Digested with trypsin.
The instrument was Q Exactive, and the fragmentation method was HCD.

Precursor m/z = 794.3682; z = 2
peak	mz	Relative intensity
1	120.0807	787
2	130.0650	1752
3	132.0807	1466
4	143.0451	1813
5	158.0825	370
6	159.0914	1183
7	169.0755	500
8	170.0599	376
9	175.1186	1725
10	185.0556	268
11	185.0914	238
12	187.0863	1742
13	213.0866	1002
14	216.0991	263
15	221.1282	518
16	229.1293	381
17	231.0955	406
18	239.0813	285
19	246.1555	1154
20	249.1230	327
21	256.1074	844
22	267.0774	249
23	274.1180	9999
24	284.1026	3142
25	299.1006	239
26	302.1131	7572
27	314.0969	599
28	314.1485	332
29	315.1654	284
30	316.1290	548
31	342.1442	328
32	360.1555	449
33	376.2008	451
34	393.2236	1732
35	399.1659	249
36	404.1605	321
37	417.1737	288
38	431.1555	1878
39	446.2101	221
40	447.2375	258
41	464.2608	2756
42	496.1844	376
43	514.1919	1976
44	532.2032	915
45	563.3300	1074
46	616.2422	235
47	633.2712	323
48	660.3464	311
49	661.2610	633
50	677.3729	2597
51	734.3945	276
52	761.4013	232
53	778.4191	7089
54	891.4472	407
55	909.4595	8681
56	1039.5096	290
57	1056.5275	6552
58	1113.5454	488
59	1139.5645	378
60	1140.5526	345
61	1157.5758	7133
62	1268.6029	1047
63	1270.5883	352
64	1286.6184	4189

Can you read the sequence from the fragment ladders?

The precursor at m/z 794.3682 with charge 2+ has a neutral mass of 1586.722 Da.

y series from the C-terminal end, starting value H2O + H+ (19.018):
y1 175.1186: +156.1008 = R
y2 246.1555: +71.0369 = A
y3 393.2236: +147.0681 = F
y4 464.2608: +71.0372 = A
y5 563.3300: +99.0692 = V
y6 677.3729: +114.0429 = N
y7 778.4191: +101.0462 = T
y8 909.4595: +131.0404 = M
y9 1056.5275: +147.0680 = F
y10 1157.5758: +101.0483 = T
y11 1286.6184: +129.0426 = E
Remaining mass between the last y ion and MH+: 301.11 = a gap (could be D + W, in either order)

b series, N-terminal end first, starting from the mass of a proton (1.007):
b2 302.1131: +301.1058 = a gap (could be D + W, in either order)
b3 431.1555: +129.0424 = E
b4 532.2032: +101.0477 = T

Reading, N- to C-terminus: <gap 301.1058>ETFMTNVAFAR (unresolved stretches are given as masses).

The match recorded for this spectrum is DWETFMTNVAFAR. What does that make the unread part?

DW accounts for the 301.1058 gap (calc. 301.106).
The whole peptide comes to 1586.719 Da, against 1586.722 measured.

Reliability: 99%
Peak annotations:
m/z 120.08: immonium F
m/z 159.09: immonium W
m/z 175.12: y1
m/z 213.09: int(ET-H2O)
m/z 216.10: int(TN)
m/z 221.13: int(TF-CO)
m/z 229.13: y2-NH3
m/z 231.10: int(ET)
m/z 246.16: y2
m/z 249.12: int(TF)
m/z 274.12: a2
m/z 284.10: b2-H2O
m/z 302.11: b2
m/z 315.17: int(TNV)
m/z 316.13: int(WE)
m/z 376.20: y3-NH3
m/z 393.22: y3
m/z 399.17: int(WET-H2O)
m/z 417.17: int(WET)
m/z 431.16: b3
m/z 447.24: y4-NH3
m/z 464.26: y4
m/z 514.19: b4-H2O
m/z 532.20: b4
m/z 563.33: y5
m/z 660.35: y6-NH3
m/z 661.26: b5-H2O
m/z 677.37: y6
m/z 778.42: y7
m/z 891.45: y8-H2O
m/z 909.46: y8
m/z 1039.51: y9-NH3
m/z 1056.53: y9
m/z 1139.56: y10-H2O
m/z 1140.55: y10-NH3
m/z 1157.58: y10
m/z 1268.60: y11-H2O
m/z 1286.62: y11